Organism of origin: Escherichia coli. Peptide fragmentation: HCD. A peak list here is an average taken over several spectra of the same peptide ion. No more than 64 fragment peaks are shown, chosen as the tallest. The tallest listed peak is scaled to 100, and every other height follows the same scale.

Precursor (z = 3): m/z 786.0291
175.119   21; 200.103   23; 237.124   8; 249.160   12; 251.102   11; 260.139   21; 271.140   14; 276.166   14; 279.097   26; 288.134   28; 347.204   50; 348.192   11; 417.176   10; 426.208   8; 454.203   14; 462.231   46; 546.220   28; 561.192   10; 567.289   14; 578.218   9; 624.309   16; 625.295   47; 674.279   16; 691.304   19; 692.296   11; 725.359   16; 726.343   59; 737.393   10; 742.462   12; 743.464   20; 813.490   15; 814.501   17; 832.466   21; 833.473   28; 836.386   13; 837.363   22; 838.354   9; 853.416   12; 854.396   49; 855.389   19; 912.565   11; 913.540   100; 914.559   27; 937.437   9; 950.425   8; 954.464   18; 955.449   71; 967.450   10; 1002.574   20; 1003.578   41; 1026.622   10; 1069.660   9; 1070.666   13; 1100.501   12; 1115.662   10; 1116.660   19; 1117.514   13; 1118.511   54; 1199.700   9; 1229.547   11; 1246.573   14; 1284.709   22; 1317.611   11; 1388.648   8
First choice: YDANN[Deamidated]IYLAAQYTQTYN[Deamidated]ATR 55% or YDAN[Deamidated]NIYLAAQYTQTYN[Deamidated]ATR 45%
Protein: Outer membrane porin C (ompC, P06996)
Assigned peaks (top candidate):
175.119   21 y1; 200.103   23 int. AQ; 237.124   8 unassigned; 249.160   12 unassigned; 251.102   11 a2; 260.139   21 unassigned; 271.140   14 int. AAQ; 276.166   14 y2; 279.097   26 b2; 288.134   28 unassigned; 347.204   50 y3; 348.192   11 int. YLA; 417.176   10 unassigned; 426.208   8 unassigned; 454.203   14 unassigned; 462.231   46 y4; 546.220   28 unassigned; 561.192   10 b5-H2O; 567.289   14 unassigned; 578.218   9 unassigned; 624.309   16 unassigned; 625.295   47 y5; 674.279   16 b6-H2O; 691.304   19 unassigned; 692.296   11 b6; 725.359   16 unassigned; 726.343   59 y6; 737.393   10 unassigned; 742.462   12 unassigned; 743.464   20 unassigned; 813.490   15 unassigned; 814.501   17 unassigned; 832.466   21 unassigned; 833.473   28 unassigned; 836.386   13 y7-H2O; 837.363   22 unassigned; 838.354   9 unassigned; 853.416   12 unassigned; 854.396   49 y7; 855.389   19 y7 13C; 912.565   11 unassigned; 913.540   100 unassigned; 914.559   27 unassigned; 937.437   9 y8-H2O; 950.425   8 b8-H2O; 954.464   18 unassigned; 955.449   71 y8; 967.450   10 unassigned; 1002.574   20 unassigned; 1003.578   41 unassigned; 1026.622   10 unassigned; 1069.660   9 unassigned; 1070.666   13 unassigned; 1100.501   12 y9-H2O; 1115.662   10 unassigned; 1116.660   19 unassigned; 1117.514   13 unassigned; 1118.511   54 y9; 1199.700   9 unassigned; 1229.547   11 y10-NH3; 1246.573   14 y10; 1284.709   22 unassigned; 1317.611   11 y11; 1388.648   8 y12